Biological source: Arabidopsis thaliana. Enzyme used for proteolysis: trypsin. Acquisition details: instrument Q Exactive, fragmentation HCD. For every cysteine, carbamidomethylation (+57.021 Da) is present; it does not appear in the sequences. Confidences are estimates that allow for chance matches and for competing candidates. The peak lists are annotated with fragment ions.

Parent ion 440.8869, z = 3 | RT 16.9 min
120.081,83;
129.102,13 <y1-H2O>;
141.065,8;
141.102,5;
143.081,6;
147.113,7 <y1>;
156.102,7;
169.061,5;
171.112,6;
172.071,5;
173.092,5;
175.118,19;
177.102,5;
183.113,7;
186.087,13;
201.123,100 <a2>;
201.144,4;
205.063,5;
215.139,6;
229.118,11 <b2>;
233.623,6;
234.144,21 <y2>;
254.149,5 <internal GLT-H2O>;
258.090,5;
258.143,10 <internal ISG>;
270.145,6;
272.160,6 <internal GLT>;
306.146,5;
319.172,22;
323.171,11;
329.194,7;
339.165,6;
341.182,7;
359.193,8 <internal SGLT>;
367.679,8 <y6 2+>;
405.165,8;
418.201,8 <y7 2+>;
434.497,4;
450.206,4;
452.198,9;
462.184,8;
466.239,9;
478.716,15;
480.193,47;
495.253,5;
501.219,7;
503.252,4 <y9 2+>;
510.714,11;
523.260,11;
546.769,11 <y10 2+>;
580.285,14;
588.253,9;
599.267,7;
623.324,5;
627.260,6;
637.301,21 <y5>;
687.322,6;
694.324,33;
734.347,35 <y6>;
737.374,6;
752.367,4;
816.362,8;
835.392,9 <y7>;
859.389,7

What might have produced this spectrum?
DISGLTPCKDSK
Conf.: 0.99
Competing matches: nothing close

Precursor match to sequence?
m/z calculated: 440.8870. Resulting error: -0.2 ppm.

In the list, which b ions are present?
b2.

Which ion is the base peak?
The ion observed at m/z 201.123 is a2. It represents the first 2 residues (DI), charge 1+, minus CO.

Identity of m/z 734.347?
m/z 734.347 is assigned as y6, that is, the last 6 residues (PCKDSK), charge 1+.